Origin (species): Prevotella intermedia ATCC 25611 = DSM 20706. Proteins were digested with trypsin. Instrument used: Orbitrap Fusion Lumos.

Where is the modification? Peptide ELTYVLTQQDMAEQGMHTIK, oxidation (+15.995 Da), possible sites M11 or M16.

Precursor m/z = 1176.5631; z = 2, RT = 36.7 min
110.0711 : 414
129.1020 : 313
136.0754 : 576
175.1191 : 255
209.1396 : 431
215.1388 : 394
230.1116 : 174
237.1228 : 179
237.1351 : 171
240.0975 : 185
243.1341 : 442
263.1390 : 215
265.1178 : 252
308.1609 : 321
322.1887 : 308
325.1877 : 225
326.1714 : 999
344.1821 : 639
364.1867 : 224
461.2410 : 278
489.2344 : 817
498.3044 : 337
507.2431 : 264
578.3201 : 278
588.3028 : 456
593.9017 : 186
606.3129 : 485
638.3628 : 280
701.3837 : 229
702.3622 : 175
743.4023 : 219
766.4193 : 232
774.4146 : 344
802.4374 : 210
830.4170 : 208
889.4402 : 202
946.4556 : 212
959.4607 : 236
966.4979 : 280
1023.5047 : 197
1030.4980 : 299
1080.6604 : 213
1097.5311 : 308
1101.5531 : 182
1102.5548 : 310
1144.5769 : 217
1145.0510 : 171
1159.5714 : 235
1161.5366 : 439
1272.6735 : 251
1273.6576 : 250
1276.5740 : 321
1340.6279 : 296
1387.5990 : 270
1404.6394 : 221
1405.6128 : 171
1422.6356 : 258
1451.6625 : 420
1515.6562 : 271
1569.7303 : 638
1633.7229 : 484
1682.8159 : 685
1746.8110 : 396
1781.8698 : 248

The site that agrees with y7+ at 830.4170, y8+ at 959.4607 and y9+ at 1030.4980 is M16 and not M11. The location is M16: ELTYVLTQQDMAEQGM[Oxidation]HTIK.

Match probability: 99%
Peak labels:
ion	m/z
immonium H	110.07
y1-H2O+	129.10
immonium Y	136.08
a2+	215.14
internal TQ	230.11
internal TY-CO	237.12
b2+	243.13
internal YV	263.14
internal TY	265.12
b3-H2O+	326.17
b3+	344.18
internal TYV	364.19
b4-H2O+	489.23
y4+	498.30
b4+	507.24
a5+	578.32
b5-H2O+	588.30
b5+	606.31
y6-CH4SO+	638.36
b6-H2O+	701.38
y6+	702.36
y7-CH4SO+	766.42
b7-H2O+	802.44
y7+	830.42
y8+	959.46
y9-CH4SO+	966.50
y9+	1030.50
y10+	1161.54
y11+	1276.57
y12-CH4SO+	1340.63
y12-NH3+	1387.60
y12+	1404.64
y13-NH3+	1515.66
y14-CH4SO+	1569.73
y14+	1633.72
y15-CH4SO+	1682.82
y15+	1746.81